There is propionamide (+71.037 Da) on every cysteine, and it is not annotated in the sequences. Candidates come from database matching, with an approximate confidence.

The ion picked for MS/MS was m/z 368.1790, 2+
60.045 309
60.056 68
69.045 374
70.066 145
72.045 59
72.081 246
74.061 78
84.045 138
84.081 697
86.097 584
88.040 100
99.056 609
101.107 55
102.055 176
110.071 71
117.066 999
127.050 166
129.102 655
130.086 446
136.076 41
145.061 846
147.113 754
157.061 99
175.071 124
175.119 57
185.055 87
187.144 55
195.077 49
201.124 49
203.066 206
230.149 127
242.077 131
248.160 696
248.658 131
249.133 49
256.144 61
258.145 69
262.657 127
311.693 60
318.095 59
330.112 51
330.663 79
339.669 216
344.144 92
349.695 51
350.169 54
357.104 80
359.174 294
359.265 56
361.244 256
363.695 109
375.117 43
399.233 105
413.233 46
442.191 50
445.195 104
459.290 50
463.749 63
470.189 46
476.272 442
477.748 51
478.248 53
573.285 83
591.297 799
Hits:
1. GSDDITK - secure
Formula: C29H50N8O14 | Precursor mass error: -1.6 ppm | Intensity explained: 74% | Cleavages seen: 6 of 6 | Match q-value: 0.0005 | Source protein: Solute carrier family 2, facilitated glucose transporter member 2 (SLC2A2, P58351) | Organism: Bos taurus | Precursor neutral mass: 734.343 Da
Annotation:
- immonium S, 60.045
- immonium T, 74.061
- immonium K-NH3, 84.081
- immonium L/I, 86.097
- immonium D, 88.040
- immonium K, 101.107
- a2+, 117.066
- b2-H2O+, 127.050
- y1-H2O+, 129.102
- y1-NH3+, 130.086
- b2+, 145.061
- y1+, 147.113
- internal-SD-CO, 175.071
- internal-SD-H2O, 185.055
- internal-SD, 203.066
- y2-H2O+, 230.149
- b3-H2O+, 242.077
- y2+, 248.160
- internal-SDD, 318.095
- y6-H2O++, 330.663
- y6++, 339.669
- internal-DDI, 344.144
- b4-H2O+, 357.104
- prec-H2O++, 359.174
- y3+, 361.244
- b4+, 375.117
- internal-DDIT, 445.195
- b5-H2O+, 470.189
- y4+, 476.272
- y5-H2O+, 573.285
- y5+, 591.297

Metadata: The analysed material came from Bos taurus. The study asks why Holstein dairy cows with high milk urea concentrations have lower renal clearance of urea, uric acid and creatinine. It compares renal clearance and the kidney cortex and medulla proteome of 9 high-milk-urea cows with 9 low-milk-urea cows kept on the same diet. Sample details: strain: German Holstein; material: kidney cortex and medulla; medium: total mixed ration, 15% crude protein. For digestion, trypsin was used. The data come from Q Exactive HF.